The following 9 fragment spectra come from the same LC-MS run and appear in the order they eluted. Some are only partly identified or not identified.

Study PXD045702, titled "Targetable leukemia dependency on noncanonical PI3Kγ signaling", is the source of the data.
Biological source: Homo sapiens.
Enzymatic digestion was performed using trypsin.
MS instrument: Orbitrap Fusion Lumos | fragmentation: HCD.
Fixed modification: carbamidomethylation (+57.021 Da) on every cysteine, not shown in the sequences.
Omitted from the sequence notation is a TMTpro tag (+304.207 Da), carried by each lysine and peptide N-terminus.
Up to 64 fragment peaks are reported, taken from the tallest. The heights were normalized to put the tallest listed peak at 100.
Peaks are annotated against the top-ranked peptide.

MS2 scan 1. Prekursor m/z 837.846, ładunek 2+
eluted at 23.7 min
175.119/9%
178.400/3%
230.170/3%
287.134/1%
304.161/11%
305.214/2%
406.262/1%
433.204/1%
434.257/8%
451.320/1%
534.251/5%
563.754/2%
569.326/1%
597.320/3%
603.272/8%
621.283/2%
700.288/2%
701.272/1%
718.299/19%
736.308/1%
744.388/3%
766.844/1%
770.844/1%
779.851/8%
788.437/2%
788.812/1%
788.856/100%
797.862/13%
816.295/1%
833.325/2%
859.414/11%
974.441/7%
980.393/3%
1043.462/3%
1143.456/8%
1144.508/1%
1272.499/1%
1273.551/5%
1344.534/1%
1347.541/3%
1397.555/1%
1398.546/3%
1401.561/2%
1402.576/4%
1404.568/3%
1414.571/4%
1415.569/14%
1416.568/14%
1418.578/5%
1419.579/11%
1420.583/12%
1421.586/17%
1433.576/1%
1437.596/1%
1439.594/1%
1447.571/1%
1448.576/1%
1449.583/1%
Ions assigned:
175.119  y1
287.134  y2-NH3
304.161  y2
305.214  tag ion
406.262  a1
433.204  y3
434.257  b1
534.251  y4
569.326  a2
597.320  b2
603.272  y5-H3PO4
718.299  y6-H3PO4
744.388  b3
788.856  parent-H3PO4++
833.325  y7-H3PO4
859.414  b4
974.441  b5
980.393  y8-H3PO4
1043.462  b6-H3PO4
1143.456  y9-H3PO4
1144.508  b7-H3PO4
1273.551  b8-H3PO4
Hits: {"EYFDDS[Phospho]TEER": "almost certain, 99%"}

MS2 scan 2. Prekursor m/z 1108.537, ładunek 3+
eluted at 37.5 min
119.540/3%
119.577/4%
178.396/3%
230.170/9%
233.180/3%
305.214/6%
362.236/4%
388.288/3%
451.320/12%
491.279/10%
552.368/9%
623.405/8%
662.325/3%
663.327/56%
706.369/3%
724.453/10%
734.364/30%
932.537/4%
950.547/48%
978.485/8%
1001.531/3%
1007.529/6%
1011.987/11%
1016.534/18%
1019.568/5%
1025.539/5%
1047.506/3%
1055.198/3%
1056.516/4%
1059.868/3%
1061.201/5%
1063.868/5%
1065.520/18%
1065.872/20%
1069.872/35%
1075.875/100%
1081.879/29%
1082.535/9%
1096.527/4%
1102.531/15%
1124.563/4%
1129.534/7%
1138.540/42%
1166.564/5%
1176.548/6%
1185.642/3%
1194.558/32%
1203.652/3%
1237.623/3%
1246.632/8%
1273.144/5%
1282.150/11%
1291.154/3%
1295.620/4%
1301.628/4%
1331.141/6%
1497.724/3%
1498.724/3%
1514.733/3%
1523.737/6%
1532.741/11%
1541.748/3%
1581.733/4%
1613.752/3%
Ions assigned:
305.214  tag ion
362.236  b1
451.320  y1
491.279  b2
552.368  y2
623.405  y3
663.327  b4
706.369  a5
724.453  y4
734.364  b5
932.537  y6-H2O
950.547  y6
978.485  b7
1011.987  b17++
1016.534  y17-H3PO4++
1019.568  y7-H3PO4
1047.506  b8-H2O
1056.516  y17-H2O++
1065.520  b8
1075.875  parent-H3PO4+++
1102.531  parent-H2O+++
1124.563  y19-H3PO4++
1138.540  b20-H3PO4++
1166.564  a9
1176.548  b9-H2O
1194.558  b9
1203.652  y9-H3PO4
1246.632  y21-H3PO4++
1282.150  y22-H3PO4++
1295.620  y21++
1301.628  y9
1331.141  y22++
Hits: {"GEGDAPFSEPGTTSTQRPSS[Phospho]PETATK": "almost certain, 98%"}

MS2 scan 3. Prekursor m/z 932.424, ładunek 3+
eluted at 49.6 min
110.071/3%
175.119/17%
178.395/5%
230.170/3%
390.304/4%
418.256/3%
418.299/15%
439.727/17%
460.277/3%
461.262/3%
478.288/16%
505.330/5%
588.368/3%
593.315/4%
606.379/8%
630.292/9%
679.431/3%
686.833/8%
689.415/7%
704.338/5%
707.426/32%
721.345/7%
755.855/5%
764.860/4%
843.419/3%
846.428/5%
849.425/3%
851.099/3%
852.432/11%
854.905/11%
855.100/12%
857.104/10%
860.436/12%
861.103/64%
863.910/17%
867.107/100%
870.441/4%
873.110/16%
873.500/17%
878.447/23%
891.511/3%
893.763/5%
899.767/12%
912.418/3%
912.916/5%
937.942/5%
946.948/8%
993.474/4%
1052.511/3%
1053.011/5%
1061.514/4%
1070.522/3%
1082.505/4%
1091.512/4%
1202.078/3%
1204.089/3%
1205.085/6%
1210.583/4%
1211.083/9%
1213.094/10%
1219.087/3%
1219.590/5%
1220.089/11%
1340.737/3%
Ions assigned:
110.071  imm(H)
175.119  y1
390.304  a1
418.299  b1
439.727  y7++
460.277  y3-H2O
461.262  y3-NH3
478.288  y3
505.330  b2
588.368  b3-H2O
593.315  y4
606.379  b3
630.292  y10++
679.431  a4
686.833  y11++
689.415  b4-H2O
707.426  b4
721.345  y12-H3PO4++
764.860  y13-H3PO4++
860.436  y7-H2O
863.910  y15-H3PO4++
873.500  b6-H3PO4
878.447  y7
899.767  parent-H3PO4+++
993.474  y8
Hits: {"LSTTPS[Phospho]PTSS[Phospho]LHEDGVEDFRR": "more likely than not, 80%", "LSTTPSPT[Phospho]SS[Phospho]LHEDGVEDFRR": "less likely, 5%", "LSTTPS[Phospho]PTS[Phospho]SLHEDGVEDFRR": "less likely, 5%"}

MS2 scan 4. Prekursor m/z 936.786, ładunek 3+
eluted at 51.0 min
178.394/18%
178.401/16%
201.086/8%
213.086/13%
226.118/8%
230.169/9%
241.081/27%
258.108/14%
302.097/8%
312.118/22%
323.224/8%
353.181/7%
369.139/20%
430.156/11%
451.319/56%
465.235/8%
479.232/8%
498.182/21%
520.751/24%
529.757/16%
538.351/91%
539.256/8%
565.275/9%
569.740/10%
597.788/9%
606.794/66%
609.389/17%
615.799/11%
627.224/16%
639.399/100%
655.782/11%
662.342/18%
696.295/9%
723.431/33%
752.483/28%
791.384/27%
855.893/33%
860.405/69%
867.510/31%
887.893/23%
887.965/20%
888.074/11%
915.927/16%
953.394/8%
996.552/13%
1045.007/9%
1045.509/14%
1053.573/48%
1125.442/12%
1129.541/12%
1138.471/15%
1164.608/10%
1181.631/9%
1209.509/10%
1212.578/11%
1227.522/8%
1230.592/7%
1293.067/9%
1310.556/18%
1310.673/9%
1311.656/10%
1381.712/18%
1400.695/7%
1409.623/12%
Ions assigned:
201.086  int(AE)
258.108  int(EQ)
302.097  int(GED)
430.156  int(QGED)
451.319  y1
538.351  y2
639.399  y3
662.342  b3
752.483  y4
791.384  b4
860.405  b5-H3PO4
867.510  y5
996.552  y6
1053.573  y7
1129.541  b8-H3PO4
1138.471  b7-H2O
1164.608  y8-NH3
1181.631  y8
1209.509  b8-H2O
1227.522  b8
1230.592  b9-H3PO4
1310.556  b9-H2O
1310.673  y9
1381.712  y10
1400.695  b11-H3PO4
1409.623  b10-H2O
Hits: {"NNEES[Phospho]PTATVAEQGEDITSK": "almost certain, 99%"}

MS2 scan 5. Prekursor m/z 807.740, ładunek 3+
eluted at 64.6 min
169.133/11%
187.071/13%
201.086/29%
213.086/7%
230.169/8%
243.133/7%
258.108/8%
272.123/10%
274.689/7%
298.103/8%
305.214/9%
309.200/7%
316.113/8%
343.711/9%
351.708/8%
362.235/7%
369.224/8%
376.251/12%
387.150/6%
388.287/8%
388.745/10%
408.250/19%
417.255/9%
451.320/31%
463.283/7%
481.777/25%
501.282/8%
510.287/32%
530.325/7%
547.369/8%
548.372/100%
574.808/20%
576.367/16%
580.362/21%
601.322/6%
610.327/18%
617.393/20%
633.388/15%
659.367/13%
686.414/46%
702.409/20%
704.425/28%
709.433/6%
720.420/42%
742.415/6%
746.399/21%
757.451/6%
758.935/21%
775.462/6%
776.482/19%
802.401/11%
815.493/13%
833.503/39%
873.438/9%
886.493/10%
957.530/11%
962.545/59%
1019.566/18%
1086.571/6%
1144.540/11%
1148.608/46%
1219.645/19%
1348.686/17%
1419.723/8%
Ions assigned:
187.071  int(EG)
201.086  int(EA)
243.133  int(LE)
258.108  int(GEA)
272.123  int(AEA)
274.689  y2++
298.103  int(EGE-H2O)
305.214  tag ion
309.200  y3-H3PO4++
316.113  int(EGE)
376.251  b1
387.150  int(EGEA)
451.320  y1
463.283  b2
548.372  y2
576.367  b3
617.393  y3-H3PO4
633.388  b4
702.409  b5-H2O
704.425  y4-H3PO4
720.420  b5
775.462  y5-H3PO4
802.401  y4
815.493  b6-H2O
833.503  b6
873.438  y5
962.545  b7
1019.566  b8
1148.608  b9
1219.645  b10
1348.686  b11
1419.723  b12
Hits: {"ASLGSLEGEAEAEASS[Phospho]PK": "almost certain, 99%"}

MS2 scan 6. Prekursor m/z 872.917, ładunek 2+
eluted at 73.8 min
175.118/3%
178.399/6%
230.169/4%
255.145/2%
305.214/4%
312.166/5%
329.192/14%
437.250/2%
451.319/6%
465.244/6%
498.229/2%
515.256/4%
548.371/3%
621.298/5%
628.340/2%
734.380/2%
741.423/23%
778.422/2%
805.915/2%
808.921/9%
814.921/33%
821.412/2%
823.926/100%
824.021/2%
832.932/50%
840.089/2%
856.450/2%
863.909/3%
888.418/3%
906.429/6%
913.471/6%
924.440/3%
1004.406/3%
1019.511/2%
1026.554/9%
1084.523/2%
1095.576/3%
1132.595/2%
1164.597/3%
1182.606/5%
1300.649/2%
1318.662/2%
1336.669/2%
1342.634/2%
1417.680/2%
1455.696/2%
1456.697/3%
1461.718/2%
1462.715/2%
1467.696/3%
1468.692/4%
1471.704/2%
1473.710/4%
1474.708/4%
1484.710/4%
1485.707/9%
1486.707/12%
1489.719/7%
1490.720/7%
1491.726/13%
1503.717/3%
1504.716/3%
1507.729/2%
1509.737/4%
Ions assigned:
175.118  y1
255.145  y2-NH3
305.214  tag ion
312.166  y3-NH3
329.192  y3
437.250  a1
465.244  b1
498.229  y5-NH3
515.256  y5
621.298  b3-H3PO4
628.340  y6
734.380  b4-H3PO4
741.423  y7
823.926  parent-H3PO4++
856.450  y8
863.909  parent-H2O++
906.429  b6-H3PO4
913.471  y9
1004.406  b6
1019.511  b7-H3PO4
1026.554  y10
1095.576  y11-H3PO4
1132.595  b8-H3PO4
1182.606  y12-H3PO4
1318.662  b10-H3PO4
Hits: {"CSS[Phospho]LGDLLGEGPR": "more likely than not, 80%", "CS[Phospho]SLGDLLGEGPR": "less likely, 15%"}

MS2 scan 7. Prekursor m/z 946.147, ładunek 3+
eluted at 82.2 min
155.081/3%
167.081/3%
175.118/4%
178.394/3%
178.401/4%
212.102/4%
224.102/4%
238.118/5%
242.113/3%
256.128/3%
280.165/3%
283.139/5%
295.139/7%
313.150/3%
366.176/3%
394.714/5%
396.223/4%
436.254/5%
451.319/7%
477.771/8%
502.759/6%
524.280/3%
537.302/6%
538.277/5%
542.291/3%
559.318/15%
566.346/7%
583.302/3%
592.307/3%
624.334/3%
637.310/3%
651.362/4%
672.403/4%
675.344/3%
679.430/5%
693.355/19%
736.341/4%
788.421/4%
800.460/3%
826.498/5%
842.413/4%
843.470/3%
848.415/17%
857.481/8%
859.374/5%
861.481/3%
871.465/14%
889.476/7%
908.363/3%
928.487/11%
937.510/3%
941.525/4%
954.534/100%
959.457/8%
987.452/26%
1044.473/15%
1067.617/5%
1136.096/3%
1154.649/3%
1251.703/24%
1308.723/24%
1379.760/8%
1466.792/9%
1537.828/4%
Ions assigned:
155.081  int(GP)
175.118  y1
212.102  int(GPG)
224.102  int(GPS-H2O)
238.118  int(PGT-H2O)
242.113  int(GPS)
256.128  int(PGT)
280.165  y5++
283.139  int(PGGA)
313.150  int(GPGT)
396.223  int(PGGAL)
436.254  b1
477.771  y10++
537.302  b2
542.291  y5-NH3
559.318  y5
624.334  b3
672.403  y6
693.355  b4-H3PO4
800.460  y8
857.481  y9
889.476  b6-H3PO4
937.510  y10-NH3
954.534  y10
959.457  a6
987.452  b6
1044.473  b7
1067.617  y11
1154.649  y12
1251.703  y13
1308.723  y14
1379.760  y15
1466.792  y16
1537.828  y17
Hits: {"MTSS[Phospho]PVGPGTASAGPSLPGGALPTSVR": "almost certain, 98%"}

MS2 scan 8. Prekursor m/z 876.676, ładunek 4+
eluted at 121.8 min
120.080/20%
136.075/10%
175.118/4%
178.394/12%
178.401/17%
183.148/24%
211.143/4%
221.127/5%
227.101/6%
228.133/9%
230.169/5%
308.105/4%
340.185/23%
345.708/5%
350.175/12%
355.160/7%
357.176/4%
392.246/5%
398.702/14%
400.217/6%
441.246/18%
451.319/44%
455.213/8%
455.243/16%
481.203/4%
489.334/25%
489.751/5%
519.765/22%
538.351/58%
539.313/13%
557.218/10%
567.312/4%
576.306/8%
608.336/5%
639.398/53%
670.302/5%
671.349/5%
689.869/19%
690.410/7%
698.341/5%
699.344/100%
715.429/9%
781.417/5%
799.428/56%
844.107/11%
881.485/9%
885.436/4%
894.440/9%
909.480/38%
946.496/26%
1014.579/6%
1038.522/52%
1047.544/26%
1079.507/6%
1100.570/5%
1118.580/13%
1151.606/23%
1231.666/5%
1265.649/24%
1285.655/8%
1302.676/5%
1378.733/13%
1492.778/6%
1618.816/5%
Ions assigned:
120.080  imm(F)
183.148  int(PI-CO)
211.143  int(PI)
228.133  int(LN)
308.105  int(FC)
340.185  int(PIE)
355.160  int(PGAE)
357.176  int(ELN)
392.246  b1
400.217  y4++
451.319  y1
538.351  y2
539.313  b2
557.218  int(PGAESD)
567.312  int(PIELN)
639.398  y3
671.349  a3
699.344  b3
781.417  y4-H2O
799.428  y4
881.485  a5
885.436  y14-H2O++
894.440  y14++
909.480  b5
946.496  y5
1038.522  b6
1047.544  y6
1100.570  y7-H2O
1118.580  y7
1151.606  b7
1231.666  y8
1265.649  b8
1378.733  b9
1492.778  b10
1618.816  b12-H3PO4
Hits: {"SFCPIELNINGS[Phospho]PGAESDLATFCTSK": "highly likely, 90%", "SFCPIELNINGSPGAES[Phospho]DLATFCTSK": "less likely, 10%"}

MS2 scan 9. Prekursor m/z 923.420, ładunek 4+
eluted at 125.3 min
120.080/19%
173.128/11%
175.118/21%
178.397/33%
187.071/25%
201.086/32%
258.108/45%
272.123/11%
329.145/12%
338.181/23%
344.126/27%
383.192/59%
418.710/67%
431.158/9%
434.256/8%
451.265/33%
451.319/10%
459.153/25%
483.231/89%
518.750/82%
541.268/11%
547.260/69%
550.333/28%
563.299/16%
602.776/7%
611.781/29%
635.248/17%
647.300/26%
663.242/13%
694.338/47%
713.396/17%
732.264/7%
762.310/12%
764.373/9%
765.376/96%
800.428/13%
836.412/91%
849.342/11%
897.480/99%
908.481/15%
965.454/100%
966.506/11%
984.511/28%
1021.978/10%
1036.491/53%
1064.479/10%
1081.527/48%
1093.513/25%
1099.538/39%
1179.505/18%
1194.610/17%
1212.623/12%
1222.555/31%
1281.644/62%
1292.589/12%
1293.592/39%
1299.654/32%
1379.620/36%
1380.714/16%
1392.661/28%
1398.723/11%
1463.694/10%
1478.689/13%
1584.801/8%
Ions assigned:
120.080  imm(F)
175.118  y1
187.071  int(GE)
201.086  int(AE)
258.108  int(EAG)
272.123  int(AAE)
329.145  int(AEAG)
338.181  y2
344.126  int(PMD)
431.158  int(SPMD)
434.256  b1
451.265  y3
459.153  int(PMDD)
541.268  y9-H3PO4++
550.333  y4
563.299  b2
663.242  int(PMDDGF)
694.338  b3
713.396  y5
765.376  b4
800.428  y6
836.412  b5
897.480  y7
965.454  b6
966.506  y8-H3PO4
1021.978  y18-H3PO4++
1036.491  b7
1064.479  y8
1081.527  y9-H3PO4
1093.513  b8
1179.505  y9
1194.610  y10-H3PO4
1222.555  b9
1281.644  y11-H3PO4
1292.589  y10
1293.592  b10
1379.620  y11
1380.714  y12-H3PO4
1392.661  b11
1463.694  b12
1478.689  y12
1584.801  y14-H3PO4
Hits: {"EEMAAEAGEAVASPMDDGFVSLDS[Phospho]PSYVLYR": "almost certain, 99%"}